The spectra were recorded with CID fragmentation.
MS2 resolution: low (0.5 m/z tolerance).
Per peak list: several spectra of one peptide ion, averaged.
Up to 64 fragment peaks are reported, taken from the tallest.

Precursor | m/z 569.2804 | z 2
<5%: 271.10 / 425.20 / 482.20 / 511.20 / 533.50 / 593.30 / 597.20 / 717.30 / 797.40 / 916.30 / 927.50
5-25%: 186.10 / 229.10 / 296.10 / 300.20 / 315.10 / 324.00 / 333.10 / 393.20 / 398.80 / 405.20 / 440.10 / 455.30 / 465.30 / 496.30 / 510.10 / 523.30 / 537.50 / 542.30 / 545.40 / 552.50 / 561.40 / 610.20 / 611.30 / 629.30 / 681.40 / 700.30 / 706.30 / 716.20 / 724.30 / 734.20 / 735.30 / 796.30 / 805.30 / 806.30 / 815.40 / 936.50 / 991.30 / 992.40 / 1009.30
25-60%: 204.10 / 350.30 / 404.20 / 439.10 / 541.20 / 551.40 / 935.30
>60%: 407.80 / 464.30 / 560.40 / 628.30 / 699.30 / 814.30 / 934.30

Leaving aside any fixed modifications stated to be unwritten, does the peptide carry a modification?
Yes, it has cyclisation to pyroglutamate on Q1.

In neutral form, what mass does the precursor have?
1136.546 Da, obtained as 2 × (m/z − 1.00728).

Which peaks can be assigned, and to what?
y(2) +GK: 204.10
y(3) +E: 333.10
y(4) +A: 404.20
y(5) +H: 541.20
y(5)^2: 271.10
y(6) +S: 628.30
y(7) +A: 699.30
y(7)^2: 350.30
y(8) +D: 814.30
y(8)^2: 407.80
y(9) +I: 927.50
y(9)^2: 464.30
b(3) +Q[Gln->pyro-Glu]VI: 324.00
b(4) +D: 439.10
b(5) +A: 510.10
b(6) +S: 597.20
b(7) +H: 734.20
b(8) +A: 805.30
b(9) +E: 934.30
b(10) +G: 991.30
y(2)-18: 186.10
y(5)-18: 523.30
y(6)-18: 610.20
y(7)-18: 681.40
y(8)-18: 796.30
y(9)-18^2: 455.30
b(7)-18: 716.20
b(9)-18: 916.30
a(3): 296.10
a(5): 482.20
a(7): 706.30
y(3)-18 or y(6)^2: 315.10
parent-18^2: 560.40
y(4) M+1: 405.20
b(4) M+1: 440.10
b(5) M+1: 511.20
y(5) M+1: 542.30
y(6) M+1: 629.30
y(7) M+1: 700.30
b(7) M+1: 735.30
y(8)-18 M+1: 797.40
b(8) M+1: 806.30
y(8) M+1: 815.40
b(9) M+1: 935.30
b(10) M+1: 992.40

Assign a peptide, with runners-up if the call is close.
Q[Gln->pyro-Glu]VIDASHAEGK
How sure: 99%
Could also be: none

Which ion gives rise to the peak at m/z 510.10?
The peak at m/z 510.10 is the ion b(5), which here means the first 5 residues (QVIDA), charge 1+.

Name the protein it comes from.
Phosphoenolpyruvate-protein phosphotransferase (ptsI, P08839), residues 487 to 497.

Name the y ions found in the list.
y2, y3, y4, y5, y6, y7, y8 and y9.